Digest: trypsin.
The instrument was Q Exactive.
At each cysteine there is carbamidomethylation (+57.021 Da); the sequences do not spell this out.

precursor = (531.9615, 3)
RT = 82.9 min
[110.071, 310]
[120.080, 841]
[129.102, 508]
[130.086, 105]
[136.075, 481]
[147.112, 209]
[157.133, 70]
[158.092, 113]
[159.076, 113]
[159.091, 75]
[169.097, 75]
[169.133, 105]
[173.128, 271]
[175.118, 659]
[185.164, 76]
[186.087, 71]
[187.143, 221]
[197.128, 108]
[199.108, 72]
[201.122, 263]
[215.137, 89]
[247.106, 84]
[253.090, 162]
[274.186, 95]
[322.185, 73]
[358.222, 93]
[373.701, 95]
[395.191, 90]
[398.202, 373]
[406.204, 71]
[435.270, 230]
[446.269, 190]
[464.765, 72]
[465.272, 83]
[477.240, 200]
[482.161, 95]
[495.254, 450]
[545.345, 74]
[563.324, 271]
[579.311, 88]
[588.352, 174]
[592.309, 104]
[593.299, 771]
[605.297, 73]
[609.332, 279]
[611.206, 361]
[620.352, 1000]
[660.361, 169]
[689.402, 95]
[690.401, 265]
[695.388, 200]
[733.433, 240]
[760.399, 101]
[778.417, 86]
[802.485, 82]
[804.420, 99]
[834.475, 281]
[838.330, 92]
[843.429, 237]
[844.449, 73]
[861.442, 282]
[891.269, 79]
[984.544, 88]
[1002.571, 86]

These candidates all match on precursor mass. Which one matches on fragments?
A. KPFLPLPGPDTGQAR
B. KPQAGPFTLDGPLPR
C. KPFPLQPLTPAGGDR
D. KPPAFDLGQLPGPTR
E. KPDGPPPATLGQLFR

E, peptide KPDGPPPATLGQLFR. Compare the matched b and y ions: 1 for A, 1 for B, 1 for C, 1 for D and 13 for E.

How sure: secure, 99%
Peak labels:
120.08 → F immonium
158.09 → y1-17
169.10 → internal PA
175.12 → y1
186.09 → internal GQ
187.14 → internal TL-28
197.13 → internal TL-18
215.14 → internal TL
322.19 → y2
398.20 → b4
435.27 → y3
477.24 → b5-18
495.25 → b5
563.32 → y4
592.31 → b6
620.35 → y5
733.43 → y6
760.40 → b8
834.48 → y7
843.43 → b9-18
861.44 → b9
1002.57 → y9